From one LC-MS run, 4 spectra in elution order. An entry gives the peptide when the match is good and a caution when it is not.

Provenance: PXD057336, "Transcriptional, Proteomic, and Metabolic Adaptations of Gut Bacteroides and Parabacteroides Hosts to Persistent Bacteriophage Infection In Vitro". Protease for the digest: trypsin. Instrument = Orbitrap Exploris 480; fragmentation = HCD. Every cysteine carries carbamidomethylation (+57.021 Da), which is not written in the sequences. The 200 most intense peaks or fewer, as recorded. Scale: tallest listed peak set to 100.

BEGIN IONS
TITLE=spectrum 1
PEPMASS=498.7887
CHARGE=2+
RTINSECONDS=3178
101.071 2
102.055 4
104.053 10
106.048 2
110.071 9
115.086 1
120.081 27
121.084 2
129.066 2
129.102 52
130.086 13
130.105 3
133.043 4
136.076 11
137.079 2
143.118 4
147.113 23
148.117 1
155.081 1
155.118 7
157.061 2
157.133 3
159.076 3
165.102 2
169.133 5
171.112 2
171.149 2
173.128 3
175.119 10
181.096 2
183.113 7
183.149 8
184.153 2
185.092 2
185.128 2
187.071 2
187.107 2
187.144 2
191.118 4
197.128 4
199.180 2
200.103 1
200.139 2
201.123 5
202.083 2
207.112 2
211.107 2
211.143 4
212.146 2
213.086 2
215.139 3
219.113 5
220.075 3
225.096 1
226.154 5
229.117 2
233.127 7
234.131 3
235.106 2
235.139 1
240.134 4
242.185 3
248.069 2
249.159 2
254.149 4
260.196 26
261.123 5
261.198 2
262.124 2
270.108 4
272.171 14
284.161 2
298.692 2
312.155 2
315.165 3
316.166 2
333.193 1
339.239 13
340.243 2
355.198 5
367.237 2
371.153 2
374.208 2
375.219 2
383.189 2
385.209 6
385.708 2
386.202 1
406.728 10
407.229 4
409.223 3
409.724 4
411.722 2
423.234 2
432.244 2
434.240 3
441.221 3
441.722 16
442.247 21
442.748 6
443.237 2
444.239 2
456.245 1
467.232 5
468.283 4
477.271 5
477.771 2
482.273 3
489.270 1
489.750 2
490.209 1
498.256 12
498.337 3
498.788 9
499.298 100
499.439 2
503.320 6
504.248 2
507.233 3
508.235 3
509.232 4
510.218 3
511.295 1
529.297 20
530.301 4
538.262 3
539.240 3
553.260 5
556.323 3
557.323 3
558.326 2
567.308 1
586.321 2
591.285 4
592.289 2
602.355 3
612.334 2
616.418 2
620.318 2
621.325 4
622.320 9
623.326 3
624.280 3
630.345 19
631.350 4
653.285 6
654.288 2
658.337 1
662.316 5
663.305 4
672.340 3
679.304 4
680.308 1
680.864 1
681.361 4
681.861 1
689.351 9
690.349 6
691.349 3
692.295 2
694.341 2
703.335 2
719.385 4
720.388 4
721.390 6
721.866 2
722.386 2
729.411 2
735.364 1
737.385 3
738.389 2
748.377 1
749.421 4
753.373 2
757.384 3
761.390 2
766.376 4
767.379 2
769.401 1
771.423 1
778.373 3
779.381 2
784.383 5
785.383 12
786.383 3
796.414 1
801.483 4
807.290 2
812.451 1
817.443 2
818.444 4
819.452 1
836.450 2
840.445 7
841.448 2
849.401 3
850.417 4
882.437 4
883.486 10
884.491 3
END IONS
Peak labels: 147.113: y_1 +K, 260.196: y_2 +L, 375.219: y_3 +D, 432.244: y_4 +G, 529.297: y_5 +P, 630.345: y_6 +T, 729.411: y_7 +V, 812.451: y_8 +T(-18.01), 406.728: y_8 2+, 883.486: y_9 +A, 442.247: y_9 2+, 185.128: b_2 +LA, 367.237: b_4 +T(-18.01)V, 468.283: b_5 +T, 737.385: b_8 +PGD, 129.102: y_1-H2O, 130.086: y_1-NH3, 242.185: y_2-H2O, 612.334: y_6-H2O, 157.133: a_2, 339.239: a_4, 498.788: prec 2+, 254.149: int AT(-18.01)V, 270.108: int PGD, 284.161: int T(-18.01)VT, 355.198: int AT(-18.01)VT, 371.153: int TPGD, 383.189: int PGDL, 130.105: y_1-H2O iso1, 148.117: y_1 iso1, 261.198: y_2 iso1, 340.243: a_4 iso1, 407.229: y_8 2+ iso1, 442.748: y_9 2+ iso1, 530.301: y_5 iso1, 631.350: y_6 iso1, 738.389: b_8 iso1, 884.491: y_9 iso1
Peptide: LAT(-18.01)VTPGDLK
Probability correct: 90%
Next best: none
PTMs: dehydration on T3; Calculated monoisotopic mass: 995.5651 Da

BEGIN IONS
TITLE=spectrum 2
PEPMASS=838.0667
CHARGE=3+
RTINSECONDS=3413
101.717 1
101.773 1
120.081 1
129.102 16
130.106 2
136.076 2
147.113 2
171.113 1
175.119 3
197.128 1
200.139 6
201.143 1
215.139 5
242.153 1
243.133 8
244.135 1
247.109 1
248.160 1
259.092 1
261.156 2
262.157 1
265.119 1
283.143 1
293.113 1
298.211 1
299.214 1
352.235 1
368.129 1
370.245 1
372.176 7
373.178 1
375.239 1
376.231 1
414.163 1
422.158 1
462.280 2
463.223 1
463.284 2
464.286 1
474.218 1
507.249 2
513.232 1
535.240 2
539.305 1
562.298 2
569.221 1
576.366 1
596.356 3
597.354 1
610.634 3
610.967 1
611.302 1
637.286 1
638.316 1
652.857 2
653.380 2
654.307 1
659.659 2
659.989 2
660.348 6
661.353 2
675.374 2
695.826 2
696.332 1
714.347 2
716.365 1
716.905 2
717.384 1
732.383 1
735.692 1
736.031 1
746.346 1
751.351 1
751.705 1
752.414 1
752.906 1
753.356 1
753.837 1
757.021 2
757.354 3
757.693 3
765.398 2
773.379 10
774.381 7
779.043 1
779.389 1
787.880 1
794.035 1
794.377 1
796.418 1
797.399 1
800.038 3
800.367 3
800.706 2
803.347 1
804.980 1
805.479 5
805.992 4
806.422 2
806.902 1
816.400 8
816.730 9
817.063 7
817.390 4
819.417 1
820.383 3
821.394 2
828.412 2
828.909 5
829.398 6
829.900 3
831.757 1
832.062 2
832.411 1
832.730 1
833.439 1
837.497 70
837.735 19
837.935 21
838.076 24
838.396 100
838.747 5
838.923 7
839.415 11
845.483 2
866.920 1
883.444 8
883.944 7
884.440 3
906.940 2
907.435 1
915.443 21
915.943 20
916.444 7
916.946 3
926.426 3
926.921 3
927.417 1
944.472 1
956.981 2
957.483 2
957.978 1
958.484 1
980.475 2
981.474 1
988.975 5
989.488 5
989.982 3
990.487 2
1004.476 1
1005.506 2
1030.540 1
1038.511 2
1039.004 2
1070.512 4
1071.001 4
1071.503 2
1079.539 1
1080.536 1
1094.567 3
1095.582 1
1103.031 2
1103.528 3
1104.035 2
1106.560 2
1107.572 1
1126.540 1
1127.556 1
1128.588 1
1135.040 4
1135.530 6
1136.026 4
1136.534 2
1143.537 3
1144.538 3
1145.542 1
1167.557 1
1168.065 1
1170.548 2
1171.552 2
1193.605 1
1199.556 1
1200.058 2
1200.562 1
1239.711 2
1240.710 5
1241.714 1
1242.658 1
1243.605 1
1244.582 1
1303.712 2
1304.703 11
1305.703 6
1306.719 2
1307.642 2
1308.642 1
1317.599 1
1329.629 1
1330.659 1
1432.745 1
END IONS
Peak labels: 175.119: y_1 +R, 660.348: y_5, 695.826: y_11 2+, 866.920: y_14 2+ +VKD, 915.443: y_15 2+ +P, 988.975: y_16 2+ +F, 1070.512: y_17 2+ +Y, 1135.040: y_18 2+ +E, 757.021: y_18 3+, 1199.556: y_19 2+ +E, 800.038: y_19 3+, 243.133: b_2 +IE, 372.176: b_3 +E, 535.240: b_4 +Y, 926.426: b_15 2+, 596.356: y_5-CH4SO, 1244.582: y_10-NH3, 883.444: y_15-CH4SO 2+, 906.940: y_15-NH3 2+, 956.981: y_16-CH4SO 2+, 980.475: y_16-NH3 2+, 1038.511: y_17-CH4SO 2+, 1103.031: y_18-CH4SO 2+, 1167.557: y_19-CH4SO 2+, 215.139: a_2, 816.400: prec-CH4SO 3+, 832.062: prec-NH3 3+, 837.735: prec 3+, 422.158: int EEY, 569.221: int EEYF, 120.081: imm. F, 136.076: imm. Y, 244.135: b_2 iso1, 373.178: b_3 iso1, 597.354: y_5-CH4SO iso1, 661.353: y_5 iso1, 696.332: y_11 2+ iso1, 757.354: y_18 3+ iso1, 757.693: y_18 3+ iso2, 800.367: y_19 3+ iso1, 800.706: y_19 3+ iso2, 816.730: prec-CH4SO 3+ iso1, 817.063: prec-CH4SO 3+ iso2, 817.390: prec-CH4SO 3+ iso3, 838.076: prec 3+ iso1, 883.944: y_15-CH4SO 2+ iso1, 884.440: y_15-CH4SO 2+ iso2, 907.435: y_15-NH3 2+ iso1, 915.943: y_15 2+ iso1, 916.444: y_15 2+ iso2, 916.946: y_15 2+ iso3, 926.921: b_15 2+ iso1, 927.417: b_15 2+ iso2, 957.483: y_16-CH4SO 2+ iso1, 957.978: y_16-CH4SO 2+ iso2, 958.484: y_16-CH4SO 2+ iso3, 1039.004: y_17-CH4SO 2+ iso1, 1103.528: y_18-CH4SO 2+ iso1, 1104.035: y_18-CH4SO 2+ iso2, 1168.065: y_19-CH4SO 2+ iso1, 1200.058: y_19 2+ iso1, 1200.562: y_19 2+ iso2
Peptide: IEEYFPVKDENTDRDPM(+15.99)LQR selected as M+1
Probability correct: 85%
Next best: none
PTMs: oxidation on M17; Calculated monoisotopic mass: 2510.1748 Da; Protein match: Phosphoribosylformylglycinamidine synthase (purL, A0AAQ0RRG0); Taxon: Bacteroides intestinalis

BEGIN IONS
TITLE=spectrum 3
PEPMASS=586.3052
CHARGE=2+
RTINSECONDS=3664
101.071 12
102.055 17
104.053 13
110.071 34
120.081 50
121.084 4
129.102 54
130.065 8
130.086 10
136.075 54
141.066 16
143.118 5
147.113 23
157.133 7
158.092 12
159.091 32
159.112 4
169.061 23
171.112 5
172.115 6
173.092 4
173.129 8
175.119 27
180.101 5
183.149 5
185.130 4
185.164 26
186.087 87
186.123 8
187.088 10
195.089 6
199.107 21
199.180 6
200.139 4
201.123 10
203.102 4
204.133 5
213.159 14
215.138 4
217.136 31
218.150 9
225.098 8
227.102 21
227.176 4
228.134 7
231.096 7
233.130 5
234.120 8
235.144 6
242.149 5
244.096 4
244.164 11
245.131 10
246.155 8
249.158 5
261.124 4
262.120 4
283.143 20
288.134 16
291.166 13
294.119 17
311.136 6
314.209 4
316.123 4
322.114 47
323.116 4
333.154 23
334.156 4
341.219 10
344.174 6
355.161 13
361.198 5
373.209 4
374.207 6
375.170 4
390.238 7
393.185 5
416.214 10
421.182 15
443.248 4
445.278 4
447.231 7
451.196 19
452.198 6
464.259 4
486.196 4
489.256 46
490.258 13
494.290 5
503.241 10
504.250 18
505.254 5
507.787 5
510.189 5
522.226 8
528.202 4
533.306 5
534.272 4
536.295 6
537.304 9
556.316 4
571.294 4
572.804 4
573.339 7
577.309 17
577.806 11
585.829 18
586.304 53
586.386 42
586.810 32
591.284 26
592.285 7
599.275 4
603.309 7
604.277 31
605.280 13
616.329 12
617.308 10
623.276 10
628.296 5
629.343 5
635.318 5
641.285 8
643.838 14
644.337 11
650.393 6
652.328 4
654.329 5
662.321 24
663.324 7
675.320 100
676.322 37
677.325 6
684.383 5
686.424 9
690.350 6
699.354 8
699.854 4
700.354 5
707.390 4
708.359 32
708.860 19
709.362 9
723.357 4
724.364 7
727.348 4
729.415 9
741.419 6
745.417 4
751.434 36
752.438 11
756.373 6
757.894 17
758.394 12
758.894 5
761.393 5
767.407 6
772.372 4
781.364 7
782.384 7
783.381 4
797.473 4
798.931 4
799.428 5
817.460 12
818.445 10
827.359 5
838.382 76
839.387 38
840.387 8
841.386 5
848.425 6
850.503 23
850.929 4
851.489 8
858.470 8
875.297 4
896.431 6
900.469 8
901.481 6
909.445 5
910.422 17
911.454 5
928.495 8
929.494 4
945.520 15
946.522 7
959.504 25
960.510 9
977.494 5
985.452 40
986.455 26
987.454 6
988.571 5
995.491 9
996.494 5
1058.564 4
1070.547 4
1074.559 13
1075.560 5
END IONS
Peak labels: 147.113: y_1 +K, 291.166: y_3 +GS, 390.238: y_4 +V, 537.304: y_5 +F, 650.393: y_6 +L, 751.434: y_7 +T, 850.503: y_8 +V, 322.114: b_3 +SN(-17.03)H, 421.182: b_4 +V, 522.226: b_5 +T, 635.318: b_6 +L, 782.384: b_7 +F, 129.102: y_1-H2O, 130.086: y_1-NH3, 373.209: y_4-NH3, 617.308: b_6-H2O, 504.250: b_10-H2O 2+, 294.119: a_3, 393.185: a_4, 577.309: prec-H2O 2+, 586.304: prec 2+, 110.071: imm. H, 120.081: imm. F, 121.084: imm. F iso1, 323.116: b_3 iso1, 577.806: prec-H2O 2+ iso1, 586.810: prec 2+ iso1, 752.438: y_7 iso1, 783.381: b_7 iso1
Peptide: SN(-17.03)HVTLFVGSK
Probability correct: 70%
Next best: none

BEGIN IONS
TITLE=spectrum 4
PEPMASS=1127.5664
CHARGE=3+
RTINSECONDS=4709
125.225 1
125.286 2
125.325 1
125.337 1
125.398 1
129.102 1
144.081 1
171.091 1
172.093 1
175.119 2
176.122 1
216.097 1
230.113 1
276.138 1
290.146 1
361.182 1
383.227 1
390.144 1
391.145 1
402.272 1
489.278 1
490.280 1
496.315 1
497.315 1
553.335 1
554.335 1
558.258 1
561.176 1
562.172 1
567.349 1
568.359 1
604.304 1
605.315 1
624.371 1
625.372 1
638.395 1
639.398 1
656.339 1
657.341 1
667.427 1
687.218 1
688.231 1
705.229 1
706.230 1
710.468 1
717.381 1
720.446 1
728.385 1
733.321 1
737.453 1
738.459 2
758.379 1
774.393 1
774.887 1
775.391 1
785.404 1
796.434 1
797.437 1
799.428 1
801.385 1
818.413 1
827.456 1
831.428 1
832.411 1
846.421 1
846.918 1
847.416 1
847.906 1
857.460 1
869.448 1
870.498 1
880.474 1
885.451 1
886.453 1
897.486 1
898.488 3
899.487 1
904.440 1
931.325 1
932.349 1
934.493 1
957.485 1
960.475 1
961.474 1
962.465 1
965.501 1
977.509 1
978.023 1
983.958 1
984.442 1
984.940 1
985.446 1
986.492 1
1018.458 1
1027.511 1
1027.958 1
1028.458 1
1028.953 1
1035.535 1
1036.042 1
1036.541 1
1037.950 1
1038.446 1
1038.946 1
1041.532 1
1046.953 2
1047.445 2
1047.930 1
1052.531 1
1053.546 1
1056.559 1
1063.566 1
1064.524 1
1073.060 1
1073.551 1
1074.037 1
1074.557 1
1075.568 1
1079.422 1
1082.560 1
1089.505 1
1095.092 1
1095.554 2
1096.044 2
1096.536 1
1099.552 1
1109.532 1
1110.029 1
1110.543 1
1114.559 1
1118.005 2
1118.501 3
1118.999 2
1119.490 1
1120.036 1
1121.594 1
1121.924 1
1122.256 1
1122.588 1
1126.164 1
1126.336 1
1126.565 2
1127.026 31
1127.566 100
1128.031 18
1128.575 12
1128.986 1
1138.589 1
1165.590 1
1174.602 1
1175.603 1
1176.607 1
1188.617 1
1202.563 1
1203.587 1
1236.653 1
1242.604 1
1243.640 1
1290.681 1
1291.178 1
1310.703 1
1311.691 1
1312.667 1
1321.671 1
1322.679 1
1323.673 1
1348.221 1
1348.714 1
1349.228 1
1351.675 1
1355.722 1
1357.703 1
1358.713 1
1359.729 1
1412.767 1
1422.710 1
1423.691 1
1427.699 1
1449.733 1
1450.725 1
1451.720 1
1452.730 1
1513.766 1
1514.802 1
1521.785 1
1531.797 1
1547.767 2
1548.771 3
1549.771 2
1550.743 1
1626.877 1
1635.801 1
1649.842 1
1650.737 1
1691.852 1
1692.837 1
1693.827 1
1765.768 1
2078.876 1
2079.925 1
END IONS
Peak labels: 175.119: y_1 +R, 758.379: y_6, 857.460: y_7 +V, 986.492: y_8 +E, 1114.559: y_9 +Q, 1242.604: y_10 +Q, 1355.722: y_11 +L, 1513.766: y_13 +SA, 1626.877: y_14 +I, 977.509: y_17 2+ +AQK, 1290.681: y_23 2+, 216.097: b_2 +SQ, 558.258: b_5 +VNE, 801.385: b_7 +KN(+0.98), 1099.552: b_10 +GQI, 1312.667: b_12 +NV, 1427.699: b_13 +D, 934.493: b_17 2+, 869.448: y_15-NH3 2+, 1121.594: prec-H2O 3+, 176.122: y_1 iso1, 1121.924: prec-H2O 3+ iso1, 1122.256: prec-H2O 3+ iso2, 1122.588: prec-H2O 3+ iso3, 1291.178: y_23 2+ iso1
Peptide: SQVNEKN(+0.98)GQINVDAQKISALQQEVNNLQNR
Probability correct: 20%
Next best: SQVN(+0.98)EKNGQINVDAQKISALQQEVNNLQNR (5%)
Same sequence; the site is what is uncertain.